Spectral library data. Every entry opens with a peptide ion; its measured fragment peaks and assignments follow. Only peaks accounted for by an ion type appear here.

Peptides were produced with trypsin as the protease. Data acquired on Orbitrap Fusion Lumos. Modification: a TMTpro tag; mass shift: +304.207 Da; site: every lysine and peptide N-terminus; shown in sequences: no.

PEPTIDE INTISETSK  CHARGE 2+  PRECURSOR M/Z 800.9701
305.214 43 intact tag
390.304 36 a1+
418.298 75 b1+
451.319 47 y1+
532.341 42 b2+
538.350 37 y2+
633.389 53 b3+
639.398 47 y3+
728.465 13 b4-H2O+
746.472 55 b4+
768.442 23 y4+
791.969 16 parent-H2O++
792.464 31 parent-NH3++
833.502 28 b5+
855.472 100 y5+
944.542 12 b6-H2O+
962.549 32 b6+
968.562 30 y6+
1063.594 24 b7+
1069.612 20 y7+
1183.646 57 y8+
Est. probability: 0.99